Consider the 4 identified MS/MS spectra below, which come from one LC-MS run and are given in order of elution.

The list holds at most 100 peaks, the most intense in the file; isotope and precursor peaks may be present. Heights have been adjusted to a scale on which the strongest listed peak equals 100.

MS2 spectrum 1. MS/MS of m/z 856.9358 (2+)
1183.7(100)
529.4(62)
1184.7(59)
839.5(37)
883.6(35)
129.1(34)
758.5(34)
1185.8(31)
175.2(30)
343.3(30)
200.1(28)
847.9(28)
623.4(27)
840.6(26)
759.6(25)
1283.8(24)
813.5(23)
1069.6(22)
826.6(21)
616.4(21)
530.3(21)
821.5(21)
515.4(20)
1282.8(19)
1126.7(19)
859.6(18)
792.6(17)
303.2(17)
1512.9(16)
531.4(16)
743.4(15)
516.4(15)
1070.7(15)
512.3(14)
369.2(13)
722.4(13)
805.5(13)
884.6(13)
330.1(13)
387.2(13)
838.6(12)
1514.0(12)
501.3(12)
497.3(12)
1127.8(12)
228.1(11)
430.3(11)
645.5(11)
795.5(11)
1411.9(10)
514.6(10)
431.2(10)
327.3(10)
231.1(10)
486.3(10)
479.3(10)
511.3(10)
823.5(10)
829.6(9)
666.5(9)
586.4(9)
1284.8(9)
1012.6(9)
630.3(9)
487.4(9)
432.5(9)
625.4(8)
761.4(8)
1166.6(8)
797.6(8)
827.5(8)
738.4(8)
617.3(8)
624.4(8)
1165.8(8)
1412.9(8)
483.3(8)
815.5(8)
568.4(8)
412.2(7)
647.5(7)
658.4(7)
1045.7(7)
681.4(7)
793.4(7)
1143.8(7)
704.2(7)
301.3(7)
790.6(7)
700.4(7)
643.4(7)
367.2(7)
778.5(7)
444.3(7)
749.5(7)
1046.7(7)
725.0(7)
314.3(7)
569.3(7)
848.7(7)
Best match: AKTEVGGGEGPLSPEQR selected as M+1 [99%]
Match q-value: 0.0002
Protein match: Poly(ADP-ribose) polymerase and DNA-Ligase Zn-finger region domain-containing protein (TGME49_293510, A0A125YUF2)
Residues the ladder does not order: A1-K2, V5-G6, P11-L12, S13-P14
Interpreted peaks: y12 or b13 at 1183.7, y4 or b5 at 529.4, y8 at 883.6, y1 at 175.2, b2 at 200.1, y10 at 1069.6, y7 at 826.6, y5 at 616.4, y13 at 1282.8, y11 at 1126.7, y2 at 303.2, y15 at 1512.9, y10 isotope at 1070.7, b5-17 or y4-17 at 512.3, y8 isotope at 884.6, y15 isotope at 1514.0, y11 isotope at 1127.8, b4 at 430.3, y14 at 1411.9, y4-18 or b5-18 at 511.3, b9 at 829.6, b6 at 586.4, y9 at 1012.6, y3 at 432.5, b7-18 at 625.4, b13-17 or y12-17 at 1166.6, y7 isotope at 827.5, y5 isotope at 617.3, y14 isotope at 1412.9, b6-18 at 568.4, b4-18 at 412.2, b3 at 301.3, b8 at 700.4, b7 at 643.4

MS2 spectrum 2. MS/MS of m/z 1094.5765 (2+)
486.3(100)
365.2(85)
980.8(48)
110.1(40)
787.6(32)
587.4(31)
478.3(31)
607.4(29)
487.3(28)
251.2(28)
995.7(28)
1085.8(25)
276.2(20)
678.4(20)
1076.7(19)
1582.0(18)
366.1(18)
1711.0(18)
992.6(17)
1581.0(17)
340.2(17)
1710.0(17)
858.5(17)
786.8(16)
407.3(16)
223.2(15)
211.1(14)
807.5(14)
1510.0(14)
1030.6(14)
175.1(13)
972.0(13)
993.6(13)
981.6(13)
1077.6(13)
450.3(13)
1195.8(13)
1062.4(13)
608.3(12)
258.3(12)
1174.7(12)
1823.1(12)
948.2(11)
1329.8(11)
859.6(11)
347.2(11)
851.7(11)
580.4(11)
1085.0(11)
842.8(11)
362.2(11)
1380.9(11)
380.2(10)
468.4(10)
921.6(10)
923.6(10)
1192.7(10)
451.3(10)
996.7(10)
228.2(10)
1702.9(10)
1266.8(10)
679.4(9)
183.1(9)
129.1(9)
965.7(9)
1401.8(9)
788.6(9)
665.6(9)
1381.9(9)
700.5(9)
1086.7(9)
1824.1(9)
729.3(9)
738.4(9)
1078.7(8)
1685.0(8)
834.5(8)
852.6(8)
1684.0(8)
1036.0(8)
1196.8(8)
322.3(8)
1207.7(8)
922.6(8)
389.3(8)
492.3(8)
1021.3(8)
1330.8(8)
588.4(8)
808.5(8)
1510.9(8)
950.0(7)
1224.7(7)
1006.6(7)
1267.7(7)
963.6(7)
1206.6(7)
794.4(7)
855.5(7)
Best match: VQHLEAENASLHASLTPLEK selected as M+1 [99%]
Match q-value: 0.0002
Protein match: Uncharacterized protein (TGME49_258090, S8GBZ2)
Residues the ladder does not order: V1-Q2, S10-L11
Interpreted peaks: y4 at 486.3, b3 at 365.2, y18^2+ at 980.8, H immonium at 110.1, y7 at 787.6, y5 at 587.4, b4 at 478.3, b5 at 607.4, y4 isotope at 487.3, y9 at 995.7, y2 at 276.2, b6 at 678.4, y15 isotope at 1582.0, b3 isotope at 366.1, y16 isotope at 1711.0, b9 at 992.6, y15 at 1581.0, y16 at 1710.0, y8 at 858.5, b2-17 at 211.1, b7 at 807.5, y14 at 1510.0, b9 isotope at 993.6, a4 at 450.3, y11 at 1195.8, b5 isotope at 608.3, y2-18 at 258.3, b11-18 at 1174.7, y17 at 1823.1, b12 at 1329.8, y8 isotope at 859.6, b3-18 at 347.2, y13 at 1380.9, y4-18 at 468.4, b8 at 921.6, b11 at 1192.7, y9 isotope at 996.7, b2 at 228.2, y12 at 1266.8, b6 isotope at 679.4, y1-18 at 129.1, y7 isotope at 788.6, b12^2+ at 665.6, y13 isotope at 1381.9, y6 at 700.5, y17 isotope at 1824.1, y11 isotope at 1196.8, y3 at 389.3, b19^2+ at 1021.3, b12 isotope at 1330.8, y5 isotope at 588.4, b7 isotope at 808.5, y14 isotope at 1510.9, y12 isotope at 1267.7, y16^2+ at 855.5

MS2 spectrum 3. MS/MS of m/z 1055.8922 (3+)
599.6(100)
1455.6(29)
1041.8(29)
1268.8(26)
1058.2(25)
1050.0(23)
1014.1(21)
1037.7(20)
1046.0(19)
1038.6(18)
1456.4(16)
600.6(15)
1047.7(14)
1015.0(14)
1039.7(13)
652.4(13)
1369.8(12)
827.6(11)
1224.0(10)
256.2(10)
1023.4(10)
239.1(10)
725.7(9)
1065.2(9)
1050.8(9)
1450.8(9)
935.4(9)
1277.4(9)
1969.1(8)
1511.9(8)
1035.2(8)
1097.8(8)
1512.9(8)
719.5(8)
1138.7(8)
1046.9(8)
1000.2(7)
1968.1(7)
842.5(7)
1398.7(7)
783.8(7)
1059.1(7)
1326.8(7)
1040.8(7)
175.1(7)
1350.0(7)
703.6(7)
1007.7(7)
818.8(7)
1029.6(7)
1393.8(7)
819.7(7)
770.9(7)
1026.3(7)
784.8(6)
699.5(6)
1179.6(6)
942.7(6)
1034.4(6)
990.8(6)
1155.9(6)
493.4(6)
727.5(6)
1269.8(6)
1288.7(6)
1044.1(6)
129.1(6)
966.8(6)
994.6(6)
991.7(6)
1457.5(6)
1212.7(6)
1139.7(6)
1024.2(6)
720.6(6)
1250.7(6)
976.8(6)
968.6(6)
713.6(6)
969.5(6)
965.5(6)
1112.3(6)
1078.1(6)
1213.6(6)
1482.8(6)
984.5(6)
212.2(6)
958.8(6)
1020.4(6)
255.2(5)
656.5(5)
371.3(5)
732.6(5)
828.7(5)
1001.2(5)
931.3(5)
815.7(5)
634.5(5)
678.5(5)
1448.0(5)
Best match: VRPNPRPPAPDGAQLSPFETPLQSPVGSPR selected as M+1 [98%]
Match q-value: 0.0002
Protein match: Uncharacterized protein (TGME49_271090, S8F1J0)
Residues the ladder does not order: V1-R2, P3-N4, P5-A9, P10-D11, G12-Q14, L15-S16, P17-F18, P21-Q23, P25-P29
Interpreted peaks: b11^2+ at 599.6, y28^2+ at 1455.6, parent-18^3+ at 1050.0, b19^2+ at 1014.1, y10 at 1037.7, y8 or b16^2+ at 827.6, b2 at 256.2, b2-17 at 239.1, b24^2+ at 1277.4, y19 isotope at 1969.1, y14 at 1511.9, y14 isotope at 1512.9, y11 at 1138.7, y19 at 1968.1, y1 at 175.1, y26^2+ at 1350.0, y7 at 699.5, b9^2+ at 493.4, b14^2+ at 727.5, y11 isotope at 1139.7, y12-17 at 1250.7, b9-17 at 968.6, y19^2+ at 984.5, y12^2+ at 634.5

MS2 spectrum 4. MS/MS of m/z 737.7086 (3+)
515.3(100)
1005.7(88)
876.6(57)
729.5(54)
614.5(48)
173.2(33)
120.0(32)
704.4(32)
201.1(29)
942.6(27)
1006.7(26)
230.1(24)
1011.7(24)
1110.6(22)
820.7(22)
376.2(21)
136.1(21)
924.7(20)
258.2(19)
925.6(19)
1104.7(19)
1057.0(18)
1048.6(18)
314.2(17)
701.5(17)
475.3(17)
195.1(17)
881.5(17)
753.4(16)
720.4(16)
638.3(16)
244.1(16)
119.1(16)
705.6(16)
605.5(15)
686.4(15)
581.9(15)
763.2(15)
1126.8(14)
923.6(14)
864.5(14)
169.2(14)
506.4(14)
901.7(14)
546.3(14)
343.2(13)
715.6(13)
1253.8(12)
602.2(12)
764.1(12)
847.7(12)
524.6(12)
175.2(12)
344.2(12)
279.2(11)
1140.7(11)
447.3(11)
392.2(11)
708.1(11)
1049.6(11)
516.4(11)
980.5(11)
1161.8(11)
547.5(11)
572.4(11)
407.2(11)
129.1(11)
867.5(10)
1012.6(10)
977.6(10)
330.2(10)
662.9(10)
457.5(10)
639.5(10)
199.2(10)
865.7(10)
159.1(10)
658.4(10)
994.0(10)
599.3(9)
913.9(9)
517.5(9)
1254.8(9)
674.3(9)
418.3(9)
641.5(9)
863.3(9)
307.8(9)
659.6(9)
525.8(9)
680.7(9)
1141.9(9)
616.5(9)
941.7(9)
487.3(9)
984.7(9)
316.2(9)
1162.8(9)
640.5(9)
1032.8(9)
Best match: VTGAGWDN(+0.98)GVLEFYVTRPTK [95%]
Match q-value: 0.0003
Protein match: MIC2-associated protein M2AP (TGME49_214940, S8GDJ1)
Residues the ladder does not order: V1-T2, A4-W6, N8-V10, T16-K20
Interpreted peaks: y18^2+ at 1005.7, a2 at 173.2, F immonium at 120.0, b2 at 201.1, a3 or y2-18 at 230.1, y8 at 1011.7, y14^2+ at 820.7, Y immonium at 136.1, b3 at 258.2, y6 at 701.5, y13^2+ at 763.2, y7 at 864.5, y10 at 1253.8, y5 at 602.2, y9 at 1140.7, b6 at 572.4, y8 isotope at 1012.6, y17^2+ at 977.6, y7 isotope at 865.7, W immonium at 159.1, y10 isotope at 1254.8, b13^2+ at 674.3

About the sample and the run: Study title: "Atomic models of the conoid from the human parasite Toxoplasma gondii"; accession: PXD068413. Sample: Toxoplasma gondii. Peptides were generated by digestion with trypsin. Run on Orbitrap Eclipse. Fragments were measured at unit resolution, so match them within 0.5 m/z.